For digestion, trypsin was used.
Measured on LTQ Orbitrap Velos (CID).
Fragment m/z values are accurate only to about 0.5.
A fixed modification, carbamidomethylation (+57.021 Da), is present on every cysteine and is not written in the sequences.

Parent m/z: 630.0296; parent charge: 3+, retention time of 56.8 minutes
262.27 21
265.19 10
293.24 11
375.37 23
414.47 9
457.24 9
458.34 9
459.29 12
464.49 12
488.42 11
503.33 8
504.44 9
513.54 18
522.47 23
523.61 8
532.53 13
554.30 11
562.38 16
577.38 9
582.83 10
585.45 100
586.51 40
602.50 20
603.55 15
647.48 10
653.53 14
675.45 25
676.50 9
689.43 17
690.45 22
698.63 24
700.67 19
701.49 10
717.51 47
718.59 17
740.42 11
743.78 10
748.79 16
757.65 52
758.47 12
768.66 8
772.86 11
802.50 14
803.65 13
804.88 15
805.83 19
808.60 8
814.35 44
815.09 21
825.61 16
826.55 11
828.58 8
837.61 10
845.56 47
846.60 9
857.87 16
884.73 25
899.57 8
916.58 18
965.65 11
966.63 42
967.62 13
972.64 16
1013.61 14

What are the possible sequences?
{"KLALQVATFAQDNLISR": 0.99}

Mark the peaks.
262.27: y2 | 375.37: y3 | 488.42: y4 | 602.50: y5 | 717.51: y6 | 845.56: y7 | 916.58: y8 | 532.53: y9++ | 582.83: y10++ | 653.53: b6 | 825.61: b8 | 972.64: b9 | 522.47: b10++ | 757.65: b14++ | 814.35: b15++ | 857.87: b16++ | 585.45: y5-NH3 | 718.59: y6 13C | 846.60: y7 13C

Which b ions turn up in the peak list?
b6, b8, b9, b10, b14, b15 and b16.